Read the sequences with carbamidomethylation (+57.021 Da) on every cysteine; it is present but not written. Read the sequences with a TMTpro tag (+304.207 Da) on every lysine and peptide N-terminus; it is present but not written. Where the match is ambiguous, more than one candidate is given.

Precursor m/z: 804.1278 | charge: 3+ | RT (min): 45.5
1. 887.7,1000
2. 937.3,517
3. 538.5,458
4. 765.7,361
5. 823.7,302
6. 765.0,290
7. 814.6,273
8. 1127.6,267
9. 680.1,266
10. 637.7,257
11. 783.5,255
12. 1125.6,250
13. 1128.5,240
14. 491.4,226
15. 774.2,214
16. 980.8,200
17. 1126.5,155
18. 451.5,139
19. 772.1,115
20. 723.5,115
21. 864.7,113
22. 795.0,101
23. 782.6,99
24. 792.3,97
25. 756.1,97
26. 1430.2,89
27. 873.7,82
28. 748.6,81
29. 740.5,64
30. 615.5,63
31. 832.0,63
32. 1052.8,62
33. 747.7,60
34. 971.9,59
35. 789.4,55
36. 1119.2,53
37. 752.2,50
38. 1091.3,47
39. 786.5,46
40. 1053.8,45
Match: EKDTFESTVQVSK, confident
Modified residues: only the fixed ones
Calculated monoisotopic mass: 2409.3573 Da
Bond coverage: 9 of 12
Measured neutral mass: 2409.362 Da
Order not fixed by the main ion series: E1-D3, T4-F5
Explained peaks: 451.5 is y1; 491.4 is b3 2+; 538.5 is y2; 615.5 is b5 2+; 637.7 is y3; 680.1 is b6 2+; 723.5 is b7 2+; 747.7 is y4-H2O; 748.6 is y4-NH3; 765.7 is y4; 774.2 is b8 2+; 814.6 is b9-H2O 2+; 823.7 is b9 2+; 864.7 is y5; 887.7 is b10 2+; 937.3 is b11 2+; 971.9 is b12-H2O 2+; 980.8 is b12 2+; 1052.8 is y7; 1053.8 is y7 M+1

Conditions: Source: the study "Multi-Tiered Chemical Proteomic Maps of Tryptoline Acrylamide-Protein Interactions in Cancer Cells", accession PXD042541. This one is from Homo sapiens. Sample details: strain: Ramos; material: cells. Digestion enzyme: trypsin. Fragmentation by CID. Fragment tolerance: 0.5 m/z.